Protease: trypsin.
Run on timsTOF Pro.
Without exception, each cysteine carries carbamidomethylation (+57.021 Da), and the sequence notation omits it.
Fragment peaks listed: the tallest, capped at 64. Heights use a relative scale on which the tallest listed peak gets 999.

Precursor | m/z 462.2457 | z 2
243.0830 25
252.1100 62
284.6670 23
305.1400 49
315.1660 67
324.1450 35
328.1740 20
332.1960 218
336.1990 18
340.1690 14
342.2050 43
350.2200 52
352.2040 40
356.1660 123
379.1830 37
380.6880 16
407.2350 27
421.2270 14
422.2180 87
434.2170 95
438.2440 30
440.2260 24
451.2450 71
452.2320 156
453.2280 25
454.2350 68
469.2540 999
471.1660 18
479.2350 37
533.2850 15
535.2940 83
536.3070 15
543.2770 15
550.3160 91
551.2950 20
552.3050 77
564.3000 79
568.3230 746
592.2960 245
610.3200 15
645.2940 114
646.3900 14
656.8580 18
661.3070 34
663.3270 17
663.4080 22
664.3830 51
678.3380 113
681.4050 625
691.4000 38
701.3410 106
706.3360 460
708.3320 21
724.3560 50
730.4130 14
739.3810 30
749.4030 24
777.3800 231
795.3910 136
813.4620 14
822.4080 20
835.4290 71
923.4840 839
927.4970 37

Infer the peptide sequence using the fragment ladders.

The precursor ion at m/z 462.2457 carries charge 2+, so its neutral mass is 922.477 Da.

Series: y; read from: C-terminus; start: water plus a proton (19.018):
y ion 332.1960: +313.1782 = residues not identified by this step
y ion 469.2540: +137.0580 = H
y ion 568.3230: +99.0690 = V
y ion 681.4050: +113.0820 = L/I
Whole peptide (MH+) minus the last y ion: 242.08 = residues not identified by this step

The b-ion series, read from the N-terminus, with a start of 1.007 (one proton):
b ion 243.0830: +242.0757 = residues not identified by this step
b ion 356.1660: +113.0830 = L/I
b ion 592.2960: +236.1300 = perhaps H + V (order unknown)
b ion 706.3360: +114.0400 = N
b ion 777.3800: +71.0440 = A
From the last b ion to the whole peptide (MH+ - H2O): 128.09 = K

Result: <gap 242.0757>LVHNAK, incomplete where a mass is shown. L = Leu or Ile.

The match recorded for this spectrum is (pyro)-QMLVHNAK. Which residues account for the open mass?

- (pyro)-QM: calculated 242.073, observed 242.0757
Its calculated mass is 922.469 Da, and the precursor gives 922.477.

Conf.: almost certain, 99%
Labelled peaks:
- y3+, 332.1960
- y4+, 469.2540
- y5+, 568.3230
- y5++, 284.6670
- y6+, 681.4050
- b2+, 243.0830
- b3+, 356.1660
- b5+, 592.2960
- b6+, 706.3360
- b7+, 777.3800
- y3-NH3+, 315.1660
- y4-H2O+, 451.2450
- y4-NH3+, 452.2320
- y5-NH3+, 551.2950
- y6-NH3+, 664.3830
- a3+, 328.1740
- a5+, 564.3000
- parent+, 923.4840
- internal HN, 252.1100
- internal LVH, 350.2200
- internal VHNA, 422.2180